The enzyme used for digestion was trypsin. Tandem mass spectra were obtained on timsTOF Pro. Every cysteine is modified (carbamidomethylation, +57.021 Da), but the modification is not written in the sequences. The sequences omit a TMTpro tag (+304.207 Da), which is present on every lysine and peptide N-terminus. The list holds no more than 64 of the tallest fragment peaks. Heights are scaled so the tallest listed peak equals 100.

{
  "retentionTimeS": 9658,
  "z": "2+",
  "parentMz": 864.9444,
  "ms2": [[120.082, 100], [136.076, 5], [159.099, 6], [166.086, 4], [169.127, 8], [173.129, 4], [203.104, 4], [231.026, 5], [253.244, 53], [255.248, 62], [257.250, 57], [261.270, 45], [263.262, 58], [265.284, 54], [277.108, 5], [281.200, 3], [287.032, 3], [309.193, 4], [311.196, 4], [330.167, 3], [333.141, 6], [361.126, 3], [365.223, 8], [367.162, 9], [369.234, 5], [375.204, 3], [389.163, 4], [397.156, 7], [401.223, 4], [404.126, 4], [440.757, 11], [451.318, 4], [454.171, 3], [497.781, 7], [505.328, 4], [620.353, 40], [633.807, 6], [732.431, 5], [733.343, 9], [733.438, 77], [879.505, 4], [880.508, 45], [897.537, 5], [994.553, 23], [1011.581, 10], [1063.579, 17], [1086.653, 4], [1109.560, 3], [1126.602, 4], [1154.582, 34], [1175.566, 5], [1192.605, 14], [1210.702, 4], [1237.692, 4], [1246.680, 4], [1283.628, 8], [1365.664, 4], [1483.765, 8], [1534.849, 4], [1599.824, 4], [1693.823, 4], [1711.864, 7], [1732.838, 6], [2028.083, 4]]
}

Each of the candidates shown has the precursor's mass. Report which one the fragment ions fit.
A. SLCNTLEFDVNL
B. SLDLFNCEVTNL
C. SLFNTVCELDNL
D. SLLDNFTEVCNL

Choose B, SLDLFNCEVTNL. The matched b and y ions number 2 for A, 8 for B, 3 for C and 4 for D.

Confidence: very strong, 99%
Peak annotations:
m/z 120.082: Imm-F
m/z 733.438: b4
m/z 880.508: b5
m/z 620.353: b3
m/z 1154.582: b7
m/z 994.553: b6
m/z 1483.765: b10
m/z 1283.628: b8
m/z 505.328: b2
m/z 404.126: int(NCE)
m/z 1365.664: b9-NH3
m/z 330.167: y3-NH3
m/z 375.204: int(LFN)